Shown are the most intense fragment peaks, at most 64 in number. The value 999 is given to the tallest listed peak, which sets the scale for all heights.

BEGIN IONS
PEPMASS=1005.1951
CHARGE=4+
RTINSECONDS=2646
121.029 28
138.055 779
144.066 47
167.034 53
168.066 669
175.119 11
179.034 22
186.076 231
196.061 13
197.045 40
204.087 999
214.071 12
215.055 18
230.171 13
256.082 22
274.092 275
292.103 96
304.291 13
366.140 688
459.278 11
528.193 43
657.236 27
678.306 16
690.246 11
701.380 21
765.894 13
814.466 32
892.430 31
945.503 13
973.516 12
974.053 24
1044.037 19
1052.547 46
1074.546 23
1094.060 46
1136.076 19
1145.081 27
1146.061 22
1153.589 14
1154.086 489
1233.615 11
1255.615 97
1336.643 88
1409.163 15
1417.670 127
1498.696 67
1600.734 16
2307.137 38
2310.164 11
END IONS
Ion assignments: [(175.12, "y1+"), (973.52, "y9+"), (459.28, "b3+"), (701.38, "b6+"), (814.47, "b7+"), (945.50, "b8+"), (1074.55, "b9+"), (138.06, "ox HexNAc fragment"), (144.07, "ox HexNAc fragment"), (168.07, "ox HexNAc-2H2O"), (186.08, "ox HexNAc-H2O"), (204.09, "ox HexNAc"), (274.09, "ox NeuAc-H2O"), (292.10, "ox NeuAc"), (366.14, "ox HexHexNAc"), (528.19, "ox Hex2HexNAc"), (657.24, "ox HexHexNAcNeuAc"), (1052.55, "Y0++"), (1154.09, "Y1++"), (1255.62, "Y2++"), (1336.64, "Y3++"), (1498.70, "Y5++"), (2307.14, "Y1+"), (230.17, "intact tag")]
Sequence: [+229.1629]-GTAGNALMEGASQLVGEN[+1913.6770]R
Posterior probability: 0.90
PTMs: a TMT 6/10/11-plex tag on the N-terminus and an N-glycan of composition HexNAc4Hex5NeuAc1 on N18; Theoretical neutral mass: 4016.7352 Da; Cleavages seen: 7 of 18; Source protein: Fibrinogen beta chain (Fgb, P14480); Neutral mass: 4016.751 Da; Order not shown by the fragments: G1-A3, G4-A6, A11-N18

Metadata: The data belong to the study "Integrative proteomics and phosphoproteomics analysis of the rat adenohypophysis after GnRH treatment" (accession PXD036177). The sample is from Rattus norvegicus. Recorded for this sample: material: adenohypophysis; multiplexed conditions: negative control and GnRH (gonadorelin) treated. Protease: trypsin. MS instrument: Q Exactive HF | fragmentation: HCD.